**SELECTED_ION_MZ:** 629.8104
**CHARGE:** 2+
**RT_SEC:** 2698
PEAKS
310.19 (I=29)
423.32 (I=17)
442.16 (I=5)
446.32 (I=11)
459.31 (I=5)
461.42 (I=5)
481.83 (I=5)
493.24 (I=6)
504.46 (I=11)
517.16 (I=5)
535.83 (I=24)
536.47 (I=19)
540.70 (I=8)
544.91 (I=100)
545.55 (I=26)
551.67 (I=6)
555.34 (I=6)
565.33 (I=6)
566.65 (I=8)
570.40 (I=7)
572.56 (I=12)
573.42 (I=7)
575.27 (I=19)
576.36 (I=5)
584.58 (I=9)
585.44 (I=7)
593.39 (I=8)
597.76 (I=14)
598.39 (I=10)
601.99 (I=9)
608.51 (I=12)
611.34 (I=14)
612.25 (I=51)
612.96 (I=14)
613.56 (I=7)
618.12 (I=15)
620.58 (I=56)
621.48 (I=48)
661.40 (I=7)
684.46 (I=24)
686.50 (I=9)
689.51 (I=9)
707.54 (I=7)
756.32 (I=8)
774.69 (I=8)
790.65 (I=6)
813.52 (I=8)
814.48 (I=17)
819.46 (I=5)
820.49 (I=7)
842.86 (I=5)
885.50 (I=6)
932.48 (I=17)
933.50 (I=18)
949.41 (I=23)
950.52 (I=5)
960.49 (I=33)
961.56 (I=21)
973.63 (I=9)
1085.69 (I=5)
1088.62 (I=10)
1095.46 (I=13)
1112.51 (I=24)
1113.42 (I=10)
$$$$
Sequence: GLQM(+15.99)ENFIYK (firm)
Modifications: oxidation on M4
Calculated monoisotopic mass: 1257.6064 Da
Precursor mass error: -0.1 ppm
Bond coverage: 8 of 9
Protein's organism: Butyrivibrio fibrisolvens
Ion assignments: 310.19 [y(2)], 423.32 [y(3)], 570.40 [y(4)], 684.46 [y(5)], 813.52 [y(6)], 960.49 [y(7)], 1088.62 [y(8)], 544.91 [y(8)^2], 446.32 [b(4)], 575.27 [b(5)], 949.41 [b(8)], 1112.51 [b(9)], 819.46 [b(7)-NH3], 932.48 [b(8)-NH3], 1095.46 [b(9)-NH3], 661.40 [a(6)], 620.58 [precursor-H2O^2], 576.36 [b(5)+i], 950.52 [b(8)+i], 961.56 [y(7)+i], 1113.42 [b(9)+i]

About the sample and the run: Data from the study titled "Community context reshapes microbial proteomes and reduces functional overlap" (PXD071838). Enzyme used for proteolysis: trypsin. Which fragmentation method? CID. MS2 resolution: low (0.5 m/z tolerance).